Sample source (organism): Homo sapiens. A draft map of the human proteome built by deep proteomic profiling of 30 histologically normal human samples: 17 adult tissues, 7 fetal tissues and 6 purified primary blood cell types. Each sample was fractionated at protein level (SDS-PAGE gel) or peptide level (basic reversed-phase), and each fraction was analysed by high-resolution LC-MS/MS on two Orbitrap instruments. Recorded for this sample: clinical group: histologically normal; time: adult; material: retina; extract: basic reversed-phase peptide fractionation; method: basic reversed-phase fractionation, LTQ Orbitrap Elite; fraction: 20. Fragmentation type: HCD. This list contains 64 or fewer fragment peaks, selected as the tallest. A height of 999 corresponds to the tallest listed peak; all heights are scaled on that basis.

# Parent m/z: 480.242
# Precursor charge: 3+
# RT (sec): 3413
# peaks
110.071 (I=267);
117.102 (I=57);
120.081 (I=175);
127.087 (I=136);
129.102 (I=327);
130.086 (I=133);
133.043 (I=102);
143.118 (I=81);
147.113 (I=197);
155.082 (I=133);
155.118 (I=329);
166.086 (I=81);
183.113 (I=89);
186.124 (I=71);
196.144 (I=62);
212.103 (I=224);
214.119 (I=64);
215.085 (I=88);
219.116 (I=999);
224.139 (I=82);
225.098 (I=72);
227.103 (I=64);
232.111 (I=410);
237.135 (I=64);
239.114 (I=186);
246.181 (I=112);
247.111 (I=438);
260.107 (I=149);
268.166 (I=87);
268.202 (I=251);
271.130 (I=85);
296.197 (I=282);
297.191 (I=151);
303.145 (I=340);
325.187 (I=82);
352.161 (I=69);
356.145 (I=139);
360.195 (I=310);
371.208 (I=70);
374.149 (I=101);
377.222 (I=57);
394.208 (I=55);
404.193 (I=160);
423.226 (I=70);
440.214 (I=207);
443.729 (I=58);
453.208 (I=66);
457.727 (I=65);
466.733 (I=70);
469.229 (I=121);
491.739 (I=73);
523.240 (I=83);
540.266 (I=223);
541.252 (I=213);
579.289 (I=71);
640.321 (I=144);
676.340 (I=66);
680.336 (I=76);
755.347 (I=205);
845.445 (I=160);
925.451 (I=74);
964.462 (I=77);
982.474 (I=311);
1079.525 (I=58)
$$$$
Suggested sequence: M[Oxidation]VIPGGIDVHTHF, probability 0.99
PTMs: oxidation on M1; Molecular formula: C65H99N17O18S; Intensity explained: 60%; Organism: Homo sapiens
Matched peaks: 166.086 is y1 +F; 303.145 is y2 +H; 404.193 is y3 +T; 541.252 is y4 +H; 271.130 is y4++; 640.321 is y5 +V; 755.347 is y6 +D; 925.451 is y8 +GI; 982.474 is y9 +G; 491.739 is y9++; 1079.525 is y10 +P; 540.266 is y10++; 247.111 is b2 +M[Oxidation]V; 360.195 is b3 +I; 523.240 is y4-H2O; 964.462 is y9-H2O; 183.113 is b2-CH4SO; 296.197 is b3-CH4SO; 219.116 is a2; 127.087 is internal PG-CO; 155.082 is internal PG; 212.103 is internal PGG; 237.135 is internal VH; 239.114 is internal HT; 268.166 is internal IPG; 325.187 is internal IPGG; 352.161 is internal DVH; 440.214 is internal PGGID; 453.208 is internal DVHT; 110.071 is imm(H); 120.081 is imm(F)